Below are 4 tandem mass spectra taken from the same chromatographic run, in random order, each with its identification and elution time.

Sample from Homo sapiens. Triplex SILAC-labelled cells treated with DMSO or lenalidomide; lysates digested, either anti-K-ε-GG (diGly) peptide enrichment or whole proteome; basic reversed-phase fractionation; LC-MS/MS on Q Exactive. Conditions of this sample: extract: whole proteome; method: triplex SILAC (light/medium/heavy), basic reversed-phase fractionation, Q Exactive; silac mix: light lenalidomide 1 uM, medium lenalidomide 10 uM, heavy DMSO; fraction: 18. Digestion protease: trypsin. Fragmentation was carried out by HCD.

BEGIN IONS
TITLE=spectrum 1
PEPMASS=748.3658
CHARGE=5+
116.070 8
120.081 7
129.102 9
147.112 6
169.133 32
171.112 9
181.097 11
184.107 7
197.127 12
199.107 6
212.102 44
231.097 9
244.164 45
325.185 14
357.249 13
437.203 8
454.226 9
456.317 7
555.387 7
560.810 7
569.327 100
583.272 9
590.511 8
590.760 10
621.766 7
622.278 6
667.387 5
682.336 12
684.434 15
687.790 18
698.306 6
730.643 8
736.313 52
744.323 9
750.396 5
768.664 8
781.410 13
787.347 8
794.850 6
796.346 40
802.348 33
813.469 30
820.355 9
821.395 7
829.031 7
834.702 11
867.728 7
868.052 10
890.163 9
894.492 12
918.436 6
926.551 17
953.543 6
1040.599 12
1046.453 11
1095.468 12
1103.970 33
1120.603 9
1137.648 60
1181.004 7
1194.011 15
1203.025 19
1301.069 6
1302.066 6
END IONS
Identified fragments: 129.102: y1-H2O | 147.112: y1 | 169.133: internal-PV-CO | 171.112: internal-PT-CO | 181.097: internal-PT-H2O | 184.107: internal-PN-CO | 197.127: internal-PV | 199.107: internal-PT | 212.102: internal-PN | 244.164: y2 | 325.185: internal-PNI | 357.249: y3 | 437.203: b7++ | 454.226: internal-PNIE | 456.317: y4 | 555.387: y5 | 560.810: y10-NH3++ | 569.327: y10++ | 583.272: internal-PNIEE | 621.766: b10-NH3++ | 667.387: y12++ | 682.336: internal-PNIEEV | 684.434: y6 | 687.790: b11++ | 736.313: b18+++ | 744.323: b12++ | 768.664: b19+++ | 794.850: b13++ | 802.348: b20+++ | 813.469: y7 | 834.702: b21+++ | 867.728: b22+++ | 926.551: y8 | 1040.599: y9 | 1046.453: b17++ | 1095.468: b18-NH3++ | 1103.970: b18++ | 1120.603: y10-NH3 | 1137.648: y10 | 1194.011: b20-H2O++ | 1203.025: b20++ | 1301.069: b22++
Likeliest peptide: RSQKEEDEQEDLTKDMEDPTPVPNIEEVVLPK - 99%
Recorded at 74.0 min

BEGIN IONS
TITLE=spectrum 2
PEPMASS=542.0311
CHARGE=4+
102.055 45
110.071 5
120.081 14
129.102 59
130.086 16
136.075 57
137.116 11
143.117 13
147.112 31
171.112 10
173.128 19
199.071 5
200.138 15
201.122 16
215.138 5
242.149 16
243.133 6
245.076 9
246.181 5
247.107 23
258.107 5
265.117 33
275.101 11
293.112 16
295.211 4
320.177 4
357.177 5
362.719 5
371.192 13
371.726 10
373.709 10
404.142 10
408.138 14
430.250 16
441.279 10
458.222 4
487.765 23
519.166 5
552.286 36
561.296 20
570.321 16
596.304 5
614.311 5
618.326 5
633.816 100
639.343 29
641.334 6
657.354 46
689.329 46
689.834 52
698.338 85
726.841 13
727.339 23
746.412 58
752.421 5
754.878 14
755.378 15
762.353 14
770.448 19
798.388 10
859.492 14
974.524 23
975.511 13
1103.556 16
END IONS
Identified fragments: 102.055: imm. E | 129.102: y1-H2O | 130.086: y1-NH3 | 136.075: imm. Y | 143.117: internal-LG-CO | 147.112: y1 | 171.112: internal-LG | 173.128: internal-SI-CO | 200.138: b2 | 201.122: internal-SI | 215.138: internal-IE-CO | 242.149: internal-LQ | 243.133: internal-IE | 245.076: internal-ED | 246.181: y2 | 258.107: internal-QE | 265.117: internal-EY-CO | 275.101: internal-EY-H2O | 293.112: internal-EY | 295.211: b3-H2O | 320.177: b6-H2O++ | 371.192: internal-LQE | 373.709: y7++ | 408.138: internal-YED | 430.250: y8++ | 441.279: b4 | 458.222: internal-LQES | 487.765: y9++ | 552.286: y10++ | 561.296: y5 | 570.321: b5 | 633.816: y11++ | 639.343: b6-H2O | 657.354: b6 | 689.329: y12-H2O++ | 689.834: y12-NH3++ | 698.338: y12++ | 746.412: y7 | 752.421: b7-H2O | 754.878: y13++ | 755.378: y13++ M+1 | 798.388: y14++ | 859.492: y8 | 974.524: y9 | 1103.556: y10
Likeliest peptide: AKLQESIEYEDLGKNNSVK - 99%
Recorded at 42.0 min

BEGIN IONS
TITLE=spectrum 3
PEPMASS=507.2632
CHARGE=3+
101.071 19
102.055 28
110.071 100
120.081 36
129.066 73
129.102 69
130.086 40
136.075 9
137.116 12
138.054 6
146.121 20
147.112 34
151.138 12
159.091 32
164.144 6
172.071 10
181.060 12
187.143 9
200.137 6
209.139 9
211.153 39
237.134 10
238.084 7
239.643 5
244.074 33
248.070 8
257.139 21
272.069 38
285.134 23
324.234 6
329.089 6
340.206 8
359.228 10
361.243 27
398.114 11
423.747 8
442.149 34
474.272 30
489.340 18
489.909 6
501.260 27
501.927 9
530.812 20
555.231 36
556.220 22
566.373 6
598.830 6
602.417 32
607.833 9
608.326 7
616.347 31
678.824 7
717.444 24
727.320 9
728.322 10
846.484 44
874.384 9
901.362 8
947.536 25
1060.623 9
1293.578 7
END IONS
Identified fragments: 101.071: a1 | 102.055: imm. E | 129.102: y1-H2O | 130.086: y1-NH3 | 147.112: y1 | 172.071: internal-GN | 272.069: b2-NH3 | 329.089: b3-NH3 | 359.228: y6++ | 361.243: y3 | 423.747: y7++ | 442.149: b4-H2O | 474.272: y8++ | 489.340: y4 | 501.260: prec-H2O+++ | 530.812: y9++ | 555.231: b5-H2O | 556.220: b5-NH3 | 602.417: y5 | 607.833: y11-NH3++ | 616.347: y11++ | 678.824: b12-NH3++ | 717.444: y6 | 846.484: y7 | 947.536: y8 | 1060.623: y9
Likeliest peptide: QC[+57.0215]GNLTEDLKTIK - 99%
Recorded at 43.9 min

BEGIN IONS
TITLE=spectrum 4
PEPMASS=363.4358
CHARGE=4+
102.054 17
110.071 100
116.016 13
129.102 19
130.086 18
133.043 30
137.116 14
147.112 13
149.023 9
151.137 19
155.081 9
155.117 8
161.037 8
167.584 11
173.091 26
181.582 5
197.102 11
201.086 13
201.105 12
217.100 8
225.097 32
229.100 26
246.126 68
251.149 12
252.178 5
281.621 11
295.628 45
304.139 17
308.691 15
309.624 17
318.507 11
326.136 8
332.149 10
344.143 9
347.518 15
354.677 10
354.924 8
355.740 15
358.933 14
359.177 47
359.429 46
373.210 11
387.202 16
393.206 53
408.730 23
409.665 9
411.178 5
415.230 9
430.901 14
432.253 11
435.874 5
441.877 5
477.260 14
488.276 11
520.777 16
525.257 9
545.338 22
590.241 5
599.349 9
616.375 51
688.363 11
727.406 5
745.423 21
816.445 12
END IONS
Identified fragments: 102.054: imm. E | 110.071: imm. H | 129.102: y1-H2O | 130.086: y1-NH3 | 133.043: a1 | 147.112: y1 | 173.091: internal-AE-CO | 197.102: internal-HS-CO | 201.086: internal-AE | 225.097: internal-HS | 246.126: a2 | 251.149: internal-LH | 308.691: y5++ | 318.507: y8+++ | 347.518: y9+++ | 358.933: prec-H2O++++ | 359.177: prec-NH3++++ | 359.429: prec-NH3++++ M+1 | 373.210: y6++ | 393.206: y10+++ | 408.730: y7++ | 411.178: b3 | 415.230: y3-NH3 | 430.901: y11+++ | 432.253: y3 | 477.260: y8++ | 520.777: y9++ | 545.338: y4 | 599.349: y5-NH3 | 616.375: y5 | 727.406: y6-H2O | 745.423: y6 | 816.445: y7
Likeliest peptide: C[+57.0215]LHSHAEALREK - 99%
Recorded at 14.1 min